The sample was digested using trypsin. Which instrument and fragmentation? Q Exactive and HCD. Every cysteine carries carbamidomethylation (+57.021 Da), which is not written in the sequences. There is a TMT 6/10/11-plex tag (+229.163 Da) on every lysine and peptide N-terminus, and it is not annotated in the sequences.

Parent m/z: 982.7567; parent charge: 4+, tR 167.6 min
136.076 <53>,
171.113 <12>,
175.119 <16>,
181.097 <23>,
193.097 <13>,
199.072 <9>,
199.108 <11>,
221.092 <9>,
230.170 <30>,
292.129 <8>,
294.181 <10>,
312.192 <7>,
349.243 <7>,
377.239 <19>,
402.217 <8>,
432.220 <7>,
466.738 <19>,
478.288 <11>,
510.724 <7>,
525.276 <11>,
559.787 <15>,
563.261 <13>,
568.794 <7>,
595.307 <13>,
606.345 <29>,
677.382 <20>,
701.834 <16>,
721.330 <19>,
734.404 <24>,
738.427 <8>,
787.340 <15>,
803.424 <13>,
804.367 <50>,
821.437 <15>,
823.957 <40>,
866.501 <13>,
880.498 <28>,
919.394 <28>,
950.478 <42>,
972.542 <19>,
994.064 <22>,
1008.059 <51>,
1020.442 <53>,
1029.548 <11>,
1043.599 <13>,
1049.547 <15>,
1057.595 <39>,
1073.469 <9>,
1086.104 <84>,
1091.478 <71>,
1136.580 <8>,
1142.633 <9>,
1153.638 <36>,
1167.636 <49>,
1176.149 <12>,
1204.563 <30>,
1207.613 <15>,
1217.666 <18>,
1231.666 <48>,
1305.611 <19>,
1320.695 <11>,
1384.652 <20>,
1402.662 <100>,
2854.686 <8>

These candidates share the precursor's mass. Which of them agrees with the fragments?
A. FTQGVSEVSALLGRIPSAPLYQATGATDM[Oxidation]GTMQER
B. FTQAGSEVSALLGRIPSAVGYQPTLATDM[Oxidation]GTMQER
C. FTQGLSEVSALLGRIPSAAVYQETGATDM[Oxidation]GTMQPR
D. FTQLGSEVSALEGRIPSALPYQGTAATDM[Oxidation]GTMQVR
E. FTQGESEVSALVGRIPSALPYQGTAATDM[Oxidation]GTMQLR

B, peptide FTQAGSEVSALLGRIPSAVGYQPTLATDM[Oxidation]GTMQER.

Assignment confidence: fairly confident, 90%
Identified fragments: 136.076 [immonium Y]; 171.113 [LG internal]; 175.119 [y1]; 181.097 [PT-H2O internal]; 193.097 [GY-CO internal]; 199.108 [PT internal]; 221.092 [GY internal]; 230.170 [tag ion]; 292.129 [YQ internal]; 294.181 [PTL-H2O internal]; 312.192 [PTL internal]; 349.243 [a1]; 377.239 [b1]; 432.220 [y3]; 478.288 [b2]; 563.261 [y4]; 606.345 [b3]; 677.382 [b4]; 721.330 [y6]; 734.404 [b5]; 803.424 [b6-H2O]; 804.367 [y7-CH4SO]; 821.437 [b6]; 823.957 [b14²⁺]; 880.498 [b15²⁺]; 919.394 [y8-CH4SO]; 950.478 [b7]; 972.542 [b17²⁺]; 1008.059 [b18²⁺]; 1020.442 [y9-CH4SO]; 1049.547 [b8]; 1057.595 [b19²⁺]; 1086.104 [b20²⁺]; 1091.478 [y10-CH4SO]; 1136.580 [b9]; 1167.636 [b21²⁺]; 1204.563 [y11-CH4SO]; 1207.613 [b10]; 1231.666 [b22²⁺]; 1305.611 [y12-CH4SO]; 1320.695 [b11]; 1402.662 [y13-CH4SO]